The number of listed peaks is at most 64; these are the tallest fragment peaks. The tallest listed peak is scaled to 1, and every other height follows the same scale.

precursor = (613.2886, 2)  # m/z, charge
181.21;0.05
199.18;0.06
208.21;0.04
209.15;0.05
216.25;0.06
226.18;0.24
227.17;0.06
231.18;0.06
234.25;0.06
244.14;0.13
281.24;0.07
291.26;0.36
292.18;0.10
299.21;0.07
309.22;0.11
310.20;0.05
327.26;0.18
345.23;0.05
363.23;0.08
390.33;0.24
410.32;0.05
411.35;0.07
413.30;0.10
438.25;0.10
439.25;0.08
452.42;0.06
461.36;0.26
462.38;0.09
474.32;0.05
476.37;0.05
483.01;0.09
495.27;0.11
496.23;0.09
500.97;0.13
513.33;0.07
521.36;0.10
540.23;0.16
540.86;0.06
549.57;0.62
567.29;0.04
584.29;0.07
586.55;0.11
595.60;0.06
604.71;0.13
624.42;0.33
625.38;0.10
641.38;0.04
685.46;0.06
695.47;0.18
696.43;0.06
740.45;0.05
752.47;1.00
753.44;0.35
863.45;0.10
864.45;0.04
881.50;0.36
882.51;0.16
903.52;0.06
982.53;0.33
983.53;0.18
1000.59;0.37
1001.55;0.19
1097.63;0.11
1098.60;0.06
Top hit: ENTEGAYAVGSK
How sure: 99%
Also possible: n/a
Molecular formula: C51H80N14O21; Backbone bonds with an ion: 9 of 11; Neutral mass: 1224.563 Da
Marked peaks: 226.18 is b2-18 | 234.25 is y2 | 244.14 is b2 | 291.26 is y3 | 327.26 is b3-18 | 345.23 is b3 | 390.33 is y4 | 461.36 is y5 | 462.38 is y5 13C | 474.32 is b4 | 483.01 is y10-18^2+ | 513.33 is b5-18 | 584.29 is b6-18 | 624.42 is y6 | 625.38 is y6 13C | 695.47 is y7 | 696.43 is y7 13C | 752.47 is y8 | 753.44 is y8 13C | 863.45 is y9-18 | 881.50 is y9 | 882.51 is y9 13C | 982.53 is y10 | 983.53 is y10 13C

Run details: Conditions of this sample: organism: enrichment culture (Acetobacterium wieringae and Comamonas sp.); material: cells; medium: H2/bicarbonate minimal medium; treatment: no isoprene; time: 10 days. The protein sample was treated with trypsin for digestion. Fragmentation: HCD; instrument: Orbitrap Fusion Lumos. Low-resolution MS/MS; allow 0.5 m/z on fragment masses.